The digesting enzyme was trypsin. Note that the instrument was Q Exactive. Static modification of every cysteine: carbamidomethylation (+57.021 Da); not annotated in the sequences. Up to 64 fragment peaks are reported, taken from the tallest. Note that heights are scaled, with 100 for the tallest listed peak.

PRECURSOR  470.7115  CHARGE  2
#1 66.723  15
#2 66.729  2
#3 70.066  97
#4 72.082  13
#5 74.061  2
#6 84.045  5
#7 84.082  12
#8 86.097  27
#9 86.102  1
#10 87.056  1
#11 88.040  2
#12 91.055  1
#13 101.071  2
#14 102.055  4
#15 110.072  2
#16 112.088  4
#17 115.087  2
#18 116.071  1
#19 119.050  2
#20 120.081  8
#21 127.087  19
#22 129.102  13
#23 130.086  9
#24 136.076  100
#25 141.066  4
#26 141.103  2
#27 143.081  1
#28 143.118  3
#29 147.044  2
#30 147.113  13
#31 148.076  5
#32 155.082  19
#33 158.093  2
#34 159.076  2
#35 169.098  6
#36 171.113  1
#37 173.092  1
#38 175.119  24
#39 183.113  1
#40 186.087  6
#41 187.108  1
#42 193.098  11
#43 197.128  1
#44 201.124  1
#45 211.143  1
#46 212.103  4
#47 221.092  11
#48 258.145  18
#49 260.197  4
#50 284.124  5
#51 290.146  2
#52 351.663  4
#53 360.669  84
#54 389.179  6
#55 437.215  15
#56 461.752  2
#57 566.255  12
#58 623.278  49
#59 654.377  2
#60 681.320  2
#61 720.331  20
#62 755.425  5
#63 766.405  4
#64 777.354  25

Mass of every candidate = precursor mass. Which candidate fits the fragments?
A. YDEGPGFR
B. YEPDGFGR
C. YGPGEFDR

Option C.

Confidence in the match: secure, 99%
Peak identities: {"70.066": "P immonium", "84.045": "E-H2O immonium", "88.040": "D immonium", "102.055": "E immonium", "112.088": "R-NH3 immonium", "120.081": "F immonium", "127.087": "internal GP-CO", "136.076": "Y immonium", "155.082": "internal GP", "158.093": "y1-NH3", "175.119": "y1", "193.098": "a2", "212.103": "internal GPG", "221.092": "b2", "284.124": "internal PGE", "290.146": "y2", "351.663": "y6-H2O^2+", "360.669": "y6^2+", "389.179": "y7^2+", "437.215": "y3", "566.255": "y4", "623.278": "y5", "720.331": "y6", "777.354": "y7"}